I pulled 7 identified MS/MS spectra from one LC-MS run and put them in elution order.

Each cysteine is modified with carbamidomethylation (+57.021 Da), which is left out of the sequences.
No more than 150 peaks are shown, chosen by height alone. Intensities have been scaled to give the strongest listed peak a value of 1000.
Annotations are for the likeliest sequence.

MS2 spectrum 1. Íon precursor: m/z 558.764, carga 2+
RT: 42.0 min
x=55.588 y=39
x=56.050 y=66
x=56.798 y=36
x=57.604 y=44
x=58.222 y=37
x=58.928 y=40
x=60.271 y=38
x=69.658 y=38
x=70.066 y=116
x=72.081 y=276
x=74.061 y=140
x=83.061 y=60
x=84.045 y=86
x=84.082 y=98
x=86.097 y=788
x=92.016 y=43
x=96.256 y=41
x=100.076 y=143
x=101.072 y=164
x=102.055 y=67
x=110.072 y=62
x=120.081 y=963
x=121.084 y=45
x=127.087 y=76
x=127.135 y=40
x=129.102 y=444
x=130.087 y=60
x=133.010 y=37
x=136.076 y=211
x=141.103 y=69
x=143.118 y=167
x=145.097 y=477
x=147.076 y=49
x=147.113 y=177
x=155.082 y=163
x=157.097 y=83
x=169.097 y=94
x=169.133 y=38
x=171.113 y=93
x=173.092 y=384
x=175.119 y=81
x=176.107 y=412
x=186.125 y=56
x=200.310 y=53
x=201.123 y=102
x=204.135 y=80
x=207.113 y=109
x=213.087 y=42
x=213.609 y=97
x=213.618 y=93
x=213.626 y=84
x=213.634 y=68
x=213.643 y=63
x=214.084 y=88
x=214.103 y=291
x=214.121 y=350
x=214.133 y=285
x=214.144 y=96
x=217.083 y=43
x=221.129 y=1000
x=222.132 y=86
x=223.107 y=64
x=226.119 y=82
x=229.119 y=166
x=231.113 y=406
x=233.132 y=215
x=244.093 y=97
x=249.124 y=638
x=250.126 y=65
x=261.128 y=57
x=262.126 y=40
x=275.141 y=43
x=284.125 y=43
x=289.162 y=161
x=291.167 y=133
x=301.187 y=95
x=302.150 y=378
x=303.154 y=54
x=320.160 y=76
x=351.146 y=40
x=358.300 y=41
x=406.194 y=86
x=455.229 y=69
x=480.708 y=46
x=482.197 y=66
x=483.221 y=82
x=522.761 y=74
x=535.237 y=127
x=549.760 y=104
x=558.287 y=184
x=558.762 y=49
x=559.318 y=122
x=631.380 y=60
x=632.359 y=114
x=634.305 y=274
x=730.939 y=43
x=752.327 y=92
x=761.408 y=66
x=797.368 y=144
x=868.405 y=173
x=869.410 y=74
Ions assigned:
- 147.11: y1 +K
- 291.17: y3 +GS
- 406.19: y4 +D
- 535.24: y5 +E
- 634.31: y6 +V
- 797.37: y7 +Y
- 868.41: y8 +A
- 249.12: b2 +FT
- 320.16: b3 +A
- 483.22: b4 +Y
- 129.10: y1-H2O
- 130.09: y1-NH3
- 231.11: b2-H2O
- 302.15: b3-H2O
- 221.13: a2
- 455.23: a4
- 549.76: prec-H2O++
- 558.76: prec++
- 72.08: imm(V)
- 74.06: imm(T)
- 84.05: imm(E-H2O)
- 84.08: imm(K-NH3)
- 102.06: imm(E)
- 120.08: imm(F)
- 136.08: imm(Y)
- 121.08: imm(F) iso1
- 222.13: a2 iso1
- 250.13: b2 iso1
- 303.15: b3-H2O iso1
- 869.41: y8 iso1
Rank 1: FTAYVEDGSK
Confidence: 98%
Alternative assignments: none close
Calculated mass: 1115.5135 Da
Backbone bonds with an ion: 7 of 9
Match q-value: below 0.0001

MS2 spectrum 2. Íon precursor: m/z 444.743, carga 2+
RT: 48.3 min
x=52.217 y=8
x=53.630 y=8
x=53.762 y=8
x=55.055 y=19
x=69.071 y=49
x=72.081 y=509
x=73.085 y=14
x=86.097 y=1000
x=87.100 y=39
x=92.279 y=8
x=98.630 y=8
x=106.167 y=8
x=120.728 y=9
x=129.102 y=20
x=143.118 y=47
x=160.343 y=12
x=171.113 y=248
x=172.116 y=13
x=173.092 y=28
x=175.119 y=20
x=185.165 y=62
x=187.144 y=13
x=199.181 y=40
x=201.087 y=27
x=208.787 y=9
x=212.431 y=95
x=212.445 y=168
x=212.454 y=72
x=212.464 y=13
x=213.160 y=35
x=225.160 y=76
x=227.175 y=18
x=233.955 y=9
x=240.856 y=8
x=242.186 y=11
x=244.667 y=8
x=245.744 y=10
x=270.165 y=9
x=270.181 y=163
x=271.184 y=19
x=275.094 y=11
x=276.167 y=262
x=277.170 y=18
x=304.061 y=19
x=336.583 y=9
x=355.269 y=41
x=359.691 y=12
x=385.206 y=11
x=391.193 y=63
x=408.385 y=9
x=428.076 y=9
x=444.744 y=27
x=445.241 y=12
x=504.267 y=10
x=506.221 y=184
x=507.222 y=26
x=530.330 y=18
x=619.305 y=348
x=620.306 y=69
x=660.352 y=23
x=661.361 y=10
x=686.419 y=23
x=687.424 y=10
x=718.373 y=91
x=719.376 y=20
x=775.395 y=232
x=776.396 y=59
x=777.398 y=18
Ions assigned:
- 175.12: y1 +R
- 276.17: y2 +T
- 391.19: y3 +D
- 506.22: y4 +D
- 619.31: y5 +L
- 718.37: y6 +V
- 359.69: y6++
- 775.40: y7 +G
- 171.11: b2 +IG
- 270.18: b3 +V
- 143.12: a2
- 242.19: a3
- 444.74: prec++
- 185.17: internal-VL-CO
- 213.16: internal-VL
- 385.21: internal-GVLD
- 72.08: imm(V)
- 86.10: imm(L/I)
- 73.09: imm(V) iso1
- 87.10: imm(L/I) iso1
- 172.12: b2 iso1
- 271.18: b3 iso1
- 277.17: y2 iso1
- 445.24: prec++ iso1
- 507.22: y4 iso1
- 620.31: y5 iso1
- 719.38: y6 iso1
- 776.40: y7 iso1
- 777.40: y7 iso2
Rank 1: IGVLDDTR
Confidence: 99%
Alternative assignments: none close
Calculated mass: 887.4712 Da
Backbone bonds with an ion: 7 of 7
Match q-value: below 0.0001

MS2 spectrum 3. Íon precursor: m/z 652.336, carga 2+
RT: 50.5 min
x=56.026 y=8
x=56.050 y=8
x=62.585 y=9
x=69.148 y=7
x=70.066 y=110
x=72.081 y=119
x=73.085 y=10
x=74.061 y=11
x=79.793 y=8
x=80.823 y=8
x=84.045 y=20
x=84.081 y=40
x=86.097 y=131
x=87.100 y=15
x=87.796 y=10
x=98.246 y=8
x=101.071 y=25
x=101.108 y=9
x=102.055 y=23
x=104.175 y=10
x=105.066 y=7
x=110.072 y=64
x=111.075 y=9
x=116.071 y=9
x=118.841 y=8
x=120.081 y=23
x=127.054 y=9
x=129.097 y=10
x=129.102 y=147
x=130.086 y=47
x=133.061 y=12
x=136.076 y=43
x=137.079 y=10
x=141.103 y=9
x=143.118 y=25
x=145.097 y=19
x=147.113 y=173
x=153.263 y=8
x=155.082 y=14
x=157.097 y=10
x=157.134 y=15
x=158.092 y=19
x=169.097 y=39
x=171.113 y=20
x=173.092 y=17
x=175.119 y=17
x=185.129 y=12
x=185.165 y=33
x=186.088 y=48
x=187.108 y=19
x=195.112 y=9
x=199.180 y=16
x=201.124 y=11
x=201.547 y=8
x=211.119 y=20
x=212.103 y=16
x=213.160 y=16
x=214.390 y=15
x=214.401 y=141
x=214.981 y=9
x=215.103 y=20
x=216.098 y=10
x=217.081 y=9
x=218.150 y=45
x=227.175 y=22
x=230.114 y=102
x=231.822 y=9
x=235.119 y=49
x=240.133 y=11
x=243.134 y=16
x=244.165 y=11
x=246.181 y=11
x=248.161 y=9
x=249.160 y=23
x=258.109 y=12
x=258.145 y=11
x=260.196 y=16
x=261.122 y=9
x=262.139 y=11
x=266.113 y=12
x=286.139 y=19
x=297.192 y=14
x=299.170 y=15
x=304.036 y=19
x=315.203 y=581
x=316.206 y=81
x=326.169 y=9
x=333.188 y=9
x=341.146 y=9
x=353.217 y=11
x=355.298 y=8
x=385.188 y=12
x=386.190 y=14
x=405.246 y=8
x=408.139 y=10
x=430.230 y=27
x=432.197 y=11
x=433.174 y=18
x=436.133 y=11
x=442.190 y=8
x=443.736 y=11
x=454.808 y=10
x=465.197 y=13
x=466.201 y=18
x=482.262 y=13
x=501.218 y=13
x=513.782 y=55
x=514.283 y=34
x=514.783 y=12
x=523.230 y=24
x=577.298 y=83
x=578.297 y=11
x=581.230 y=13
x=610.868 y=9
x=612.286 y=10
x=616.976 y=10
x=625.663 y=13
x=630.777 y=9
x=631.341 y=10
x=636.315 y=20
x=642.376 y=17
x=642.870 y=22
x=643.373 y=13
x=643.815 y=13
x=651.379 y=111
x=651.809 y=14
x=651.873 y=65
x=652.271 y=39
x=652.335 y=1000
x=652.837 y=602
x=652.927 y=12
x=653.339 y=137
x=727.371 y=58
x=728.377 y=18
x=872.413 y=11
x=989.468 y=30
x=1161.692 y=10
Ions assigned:
- 147.11: y1 +K
- 218.15: y2 +A
- 315.20: y3 +P
- 430.23: y4 +D
- 577.30: y5 +F
- 727.37: b7
- 989.47: b9 +FD
- 129.10: y1-H2O
- 130.09: y1-NH3
- 201.12: y2-NH3
- 297.19: y3-H2O
- 211.12: b2-NH3
- 652.34: prec++
- 141.10: internal-PA-CO
- 169.10: internal-PA
- 70.07: imm(P)
- 84.08: imm(K-NH3)
- 86.10: imm(L/I)
- 101.11: imm(K)
- 120.08: imm(F)
- 87.10: imm(L/I) iso1
- 316.21: y3 iso1
- 578.30: y5 iso1
- 652.84: prec++ iso1
- 653.34: prec++ iso2
- 728.38: b7 iso1
Rank 1: ARSPISDFDPAK
Confidence: 90%
Alternative assignments: none close
Calculated mass: 1302.6568 Da
Backbone bonds with an ion: 5 of 11
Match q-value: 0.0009

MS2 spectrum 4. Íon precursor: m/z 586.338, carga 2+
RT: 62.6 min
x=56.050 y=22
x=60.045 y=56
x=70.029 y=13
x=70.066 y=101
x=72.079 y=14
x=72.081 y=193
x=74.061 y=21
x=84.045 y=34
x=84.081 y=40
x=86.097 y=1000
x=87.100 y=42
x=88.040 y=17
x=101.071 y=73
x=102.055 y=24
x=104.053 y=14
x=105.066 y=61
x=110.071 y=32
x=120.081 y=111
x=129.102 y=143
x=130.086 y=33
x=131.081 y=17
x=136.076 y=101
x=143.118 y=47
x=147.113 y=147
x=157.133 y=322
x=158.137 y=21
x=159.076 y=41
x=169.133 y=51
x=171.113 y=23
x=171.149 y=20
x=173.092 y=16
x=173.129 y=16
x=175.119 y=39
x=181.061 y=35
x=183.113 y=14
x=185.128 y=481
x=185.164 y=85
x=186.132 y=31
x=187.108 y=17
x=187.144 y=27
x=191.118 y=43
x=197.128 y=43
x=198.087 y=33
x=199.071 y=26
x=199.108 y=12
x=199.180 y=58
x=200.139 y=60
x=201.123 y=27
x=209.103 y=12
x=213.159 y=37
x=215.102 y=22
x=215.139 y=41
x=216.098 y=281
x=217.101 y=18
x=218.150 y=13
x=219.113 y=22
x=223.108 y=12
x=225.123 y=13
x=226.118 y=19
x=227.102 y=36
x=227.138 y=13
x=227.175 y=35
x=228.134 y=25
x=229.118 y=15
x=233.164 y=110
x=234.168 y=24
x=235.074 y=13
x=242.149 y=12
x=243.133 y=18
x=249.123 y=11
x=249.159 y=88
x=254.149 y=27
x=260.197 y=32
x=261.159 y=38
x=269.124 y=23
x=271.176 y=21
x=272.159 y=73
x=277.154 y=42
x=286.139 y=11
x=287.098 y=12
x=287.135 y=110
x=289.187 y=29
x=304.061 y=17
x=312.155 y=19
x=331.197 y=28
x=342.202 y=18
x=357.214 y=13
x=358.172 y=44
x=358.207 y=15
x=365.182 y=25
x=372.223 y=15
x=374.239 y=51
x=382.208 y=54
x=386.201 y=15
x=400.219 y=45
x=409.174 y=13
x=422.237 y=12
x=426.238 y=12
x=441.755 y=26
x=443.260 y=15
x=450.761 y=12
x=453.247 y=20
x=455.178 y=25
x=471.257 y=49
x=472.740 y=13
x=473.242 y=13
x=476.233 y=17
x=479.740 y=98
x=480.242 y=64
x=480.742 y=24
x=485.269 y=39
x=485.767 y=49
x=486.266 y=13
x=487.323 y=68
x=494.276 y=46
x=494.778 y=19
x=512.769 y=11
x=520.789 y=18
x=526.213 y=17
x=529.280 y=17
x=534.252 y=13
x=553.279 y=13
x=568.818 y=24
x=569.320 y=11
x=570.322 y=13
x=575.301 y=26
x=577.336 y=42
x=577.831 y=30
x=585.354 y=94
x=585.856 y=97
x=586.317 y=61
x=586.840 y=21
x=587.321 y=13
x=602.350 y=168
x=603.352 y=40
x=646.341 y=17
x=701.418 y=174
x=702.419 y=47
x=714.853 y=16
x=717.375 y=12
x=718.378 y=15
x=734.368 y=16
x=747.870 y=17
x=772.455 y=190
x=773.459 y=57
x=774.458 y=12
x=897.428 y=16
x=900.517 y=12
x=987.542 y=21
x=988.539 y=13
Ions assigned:
- 147.11: y1 +K
- 260.20: y2 +L
- 374.24: y3 +N
- 487.32: y4 +L
- 602.35: y5 +D
- 701.42: y6 +V
- 772.46: y7 +A
- 900.52: y8 +Q
- 450.76: y8++
- 987.54: y9 +S
- 494.28: y9++
- 185.13: b2 +LA
- 272.16: b3 +S
- 400.22: b4 +Q
- 471.26: b5 +A
- 570.32: b6 +V
- 129.10: y1-H2O
- 130.09: y1-NH3
- 357.21: y3-NH3
- 441.76: y8-H2O++
- 485.27: y9-H2O++
- 485.77: y9-NH3++
- 520.79: y10-H2O++
- 254.15: b3-H2O
- 382.21: b4-H2O
- 453.25: b5-H2O
- 157.13: a2
- 372.22: a4
- 443.26: a5
- 577.34: prec-H2O++
- 131.08: internal-AS-CO
- 143.12: internal-AV-CO
- 159.08: internal-AS
- 171.11: internal-AV
- 187.11: internal-VD-CO
- 198.09: internal-SQ-H2O
- 200.14: internal-LN-CO
- 201.12: internal-DL-CO
- 215.10: internal-VD
- 216.10: internal-SQ
- 228.13: internal-LN
- 229.12: internal-DL
- 269.12: internal-ASQ-H2O
- 286.14: internal-AVD
- 287.14: internal-ASQ
- 358.17: internal-ASQA
- 386.20: internal-SQAV
- 60.05: imm(S)
- 72.08: imm(V)
- 84.05: imm(Q-NH3)
- 84.08: imm(K-NH3)
- 86.10: imm(L/I)
- 88.04: imm(D)
- 101.07: imm(Q)
- 87.10: imm(L/I) iso1
- 158.14: a2 iso1
- 186.13: b2 iso1
- 217.10: internal-SQ iso1
- 486.27: y9-NH3++ iso1
- 494.78: y9++ iso1
- 603.35: y5 iso1
- 702.42: y6 iso1
- 773.46: y7 iso1
- 774.46: y7 iso2
- 988.54: y9 iso1
Rank 1: LASQAVDLNLK
Confidence: 99%
Alternative assignments: none close
Calculated mass: 1170.6608 Da
Backbone bonds with an ion: 9 of 10
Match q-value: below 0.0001

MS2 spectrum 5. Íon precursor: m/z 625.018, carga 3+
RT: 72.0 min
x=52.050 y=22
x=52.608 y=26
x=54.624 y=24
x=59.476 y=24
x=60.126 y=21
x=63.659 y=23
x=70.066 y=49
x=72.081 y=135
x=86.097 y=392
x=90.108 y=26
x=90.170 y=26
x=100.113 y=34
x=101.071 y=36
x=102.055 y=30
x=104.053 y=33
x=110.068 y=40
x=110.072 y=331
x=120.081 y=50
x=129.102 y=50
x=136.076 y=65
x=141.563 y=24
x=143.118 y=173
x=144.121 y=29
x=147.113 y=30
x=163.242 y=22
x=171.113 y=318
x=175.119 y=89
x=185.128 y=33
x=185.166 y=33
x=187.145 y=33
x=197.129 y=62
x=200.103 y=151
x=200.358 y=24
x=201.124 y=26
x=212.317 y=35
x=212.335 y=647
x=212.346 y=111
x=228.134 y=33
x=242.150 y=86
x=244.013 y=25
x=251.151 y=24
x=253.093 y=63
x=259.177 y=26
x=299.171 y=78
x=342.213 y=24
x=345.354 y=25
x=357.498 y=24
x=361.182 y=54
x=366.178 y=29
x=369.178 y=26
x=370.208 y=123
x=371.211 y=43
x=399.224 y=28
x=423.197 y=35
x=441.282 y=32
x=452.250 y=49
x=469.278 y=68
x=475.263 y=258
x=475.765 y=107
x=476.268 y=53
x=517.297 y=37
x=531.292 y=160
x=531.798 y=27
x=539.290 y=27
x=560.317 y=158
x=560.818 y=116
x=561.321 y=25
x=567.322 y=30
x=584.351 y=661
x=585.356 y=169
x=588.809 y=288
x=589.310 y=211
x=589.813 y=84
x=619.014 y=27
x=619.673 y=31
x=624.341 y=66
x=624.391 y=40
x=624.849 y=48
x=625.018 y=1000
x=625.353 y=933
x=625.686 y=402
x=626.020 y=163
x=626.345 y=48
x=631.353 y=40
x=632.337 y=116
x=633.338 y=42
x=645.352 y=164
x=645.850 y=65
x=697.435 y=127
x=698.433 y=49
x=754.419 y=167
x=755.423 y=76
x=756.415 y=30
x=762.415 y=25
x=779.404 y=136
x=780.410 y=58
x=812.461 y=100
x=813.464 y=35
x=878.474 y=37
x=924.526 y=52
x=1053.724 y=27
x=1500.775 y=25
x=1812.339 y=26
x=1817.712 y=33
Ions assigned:
- 175.12: y1 +R
- 584.35: y5
- 697.44: y6 +I
- 812.46: y7 +D
- 475.26: y8++ +H
- 560.32: y10++ +GL
- 754.42: b6
- 924.53: b8 +GL
- 531.29: b9++ +H
- 588.81: b10++ +D
- 645.35: b11++ +I
- 567.32: y5-NH3
- 619.01: prec-H2O+++
- 625.02: prec+++
- 143.12: internal-GL-CO
- 171.11: internal-GL
- 200.10: internal-AQ
- 242.15: internal-QI
- 251.15: internal-LH
- 253.09: internal-HD
- 366.18: internal-LHD
- 370.21: internal-QQI
- 399.22: internal-IIDG
- 423.20: internal-DGLH
- 70.07: imm(P)
- 86.10: imm(L/I)
- 101.07: imm(Q)
- 110.07: imm(H)
- 144.12: internal-GL-CO iso1
- 371.21: internal-QQI iso1
- 475.77: y8++ iso1
- 476.27: y8++ iso2
- 531.80: b9++ iso1
- 560.82: y10++ iso1
- 561.32: y10++ iso2
- 585.36: y5 iso1
- 589.31: b10++ iso1
- 589.81: b10++ iso2
- 625.35: prec+++ iso1
- 625.69: prec+++ iso2
- 626.02: prec+++ iso3
- 645.85: b11++ iso1
- 698.43: y6 iso1
- 755.42: b6 iso1
- 813.46: y7 iso1
Rank 1: RQQIIDGLHDIPAQIR
Confidence: 90%
Alternative assignments: none close
Calculated mass: 1872.0330 Da
Backbone bonds with an ion: 6 of 15
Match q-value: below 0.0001

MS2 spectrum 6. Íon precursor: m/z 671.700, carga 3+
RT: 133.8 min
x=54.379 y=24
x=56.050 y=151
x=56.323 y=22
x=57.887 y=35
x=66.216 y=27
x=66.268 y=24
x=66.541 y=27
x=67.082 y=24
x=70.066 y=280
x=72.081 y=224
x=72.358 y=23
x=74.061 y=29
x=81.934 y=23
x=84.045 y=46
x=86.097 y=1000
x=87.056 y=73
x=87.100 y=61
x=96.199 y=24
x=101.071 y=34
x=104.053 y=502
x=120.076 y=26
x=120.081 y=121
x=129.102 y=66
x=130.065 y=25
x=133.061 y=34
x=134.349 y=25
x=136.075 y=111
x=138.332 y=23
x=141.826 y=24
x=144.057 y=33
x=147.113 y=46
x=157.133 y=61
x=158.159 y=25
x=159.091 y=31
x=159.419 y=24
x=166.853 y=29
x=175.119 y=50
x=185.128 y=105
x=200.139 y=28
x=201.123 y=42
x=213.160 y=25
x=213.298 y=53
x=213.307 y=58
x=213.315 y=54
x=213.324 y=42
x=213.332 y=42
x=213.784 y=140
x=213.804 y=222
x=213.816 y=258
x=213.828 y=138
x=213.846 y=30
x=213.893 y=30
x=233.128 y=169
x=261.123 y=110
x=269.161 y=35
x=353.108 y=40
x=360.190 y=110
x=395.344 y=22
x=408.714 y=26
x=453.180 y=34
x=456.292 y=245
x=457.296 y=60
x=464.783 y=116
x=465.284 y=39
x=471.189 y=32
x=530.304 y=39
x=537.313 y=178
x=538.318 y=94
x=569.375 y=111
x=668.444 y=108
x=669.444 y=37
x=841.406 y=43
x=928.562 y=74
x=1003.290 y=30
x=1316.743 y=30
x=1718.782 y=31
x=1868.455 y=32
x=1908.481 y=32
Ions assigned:
- 175.12: y1 +R
- 456.29: y4 +PAL
- 569.38: y5 +L
- 668.44: y6 +V
- 928.56: y8 +PY
- 464.78: y8++
- 530.30: y9++ +M
- 185.13: b2 +AI
- 841.41: b8
- 157.13: a2
- 213.16: internal-VL
- 233.13: internal-PY-CO
- 261.12: internal-PY
- 360.19: internal-PYV
- 70.07: imm(P)
- 72.08: imm(V)
- 84.05: imm(Q-NH3)
- 86.10: imm(L/I)
- 87.06: imm(N)
- 101.07: imm(Q)
- 104.05: imm(M)
- 136.08: imm(Y)
- 87.10: imm(L/I) iso1
- 457.30: y4 iso1
- 465.28: y8++ iso1
- 669.44: y6 iso1
Rank 1: AIINDDQALMPYVLPALR
Confidence: 90%
Alternative assignments: none close
Calculated mass: 2012.0765 Da
Backbone bonds with an ion: 8 of 17
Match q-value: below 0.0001

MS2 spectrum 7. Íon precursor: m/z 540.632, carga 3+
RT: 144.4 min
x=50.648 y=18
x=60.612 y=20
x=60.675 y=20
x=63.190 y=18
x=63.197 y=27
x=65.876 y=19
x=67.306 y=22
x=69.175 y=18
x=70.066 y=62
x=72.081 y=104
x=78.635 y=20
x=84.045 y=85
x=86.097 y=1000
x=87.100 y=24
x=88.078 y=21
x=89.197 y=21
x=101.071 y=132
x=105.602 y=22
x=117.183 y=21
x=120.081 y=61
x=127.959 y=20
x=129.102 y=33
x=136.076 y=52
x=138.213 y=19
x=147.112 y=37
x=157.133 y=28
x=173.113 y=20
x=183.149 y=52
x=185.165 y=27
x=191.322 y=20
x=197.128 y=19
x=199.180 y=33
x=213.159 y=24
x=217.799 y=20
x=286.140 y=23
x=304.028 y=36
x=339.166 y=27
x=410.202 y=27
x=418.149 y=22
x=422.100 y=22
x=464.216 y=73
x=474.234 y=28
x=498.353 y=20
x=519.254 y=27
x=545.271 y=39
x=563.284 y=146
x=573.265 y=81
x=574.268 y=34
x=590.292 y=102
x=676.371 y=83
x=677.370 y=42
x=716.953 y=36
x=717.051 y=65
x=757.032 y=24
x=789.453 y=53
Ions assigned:
- 147.11: y1 +K
- 464.22: y4 +DAM
- 563.28: y5 +V
- 676.37: y6 +I
- 789.45: y7 +L
- 519.25: b5
- 590.29: b6 +A
- 129.10: y1-H2O
- 545.27: y5-H2O
- 573.27: b6-NH3
- 185.17: internal-IV-CO
- 213.16: internal-IV
- 286.14: internal-VDA
- 72.08: imm(V)
- 84.05: imm(Q-NH3)
- 86.10: imm(L/I)
- 101.07: imm(Q)
- 136.08: imm(Y)
- 87.10: imm(L/I) iso1
- 574.27: b6-NH3 iso1
- 677.37: y6 iso1
Rank 1: YGNALAIQLIVDAMK
Confidence: 99%
Alternative assignments: none close
Calculated mass: 1618.8753 Da
Backbone bonds with an ion: 7 of 14
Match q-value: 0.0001

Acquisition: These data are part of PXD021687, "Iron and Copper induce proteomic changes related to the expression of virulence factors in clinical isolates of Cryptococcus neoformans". organism=Cryptococcus neoformans VNI. Recorded for this sample: strain: clinical isolate 2807 (VNI); material: cytoplasmic protein extract of yeast cells; medium: minimal medium. The digesting enzyme was trypsin. MS used: Q Exactive HF.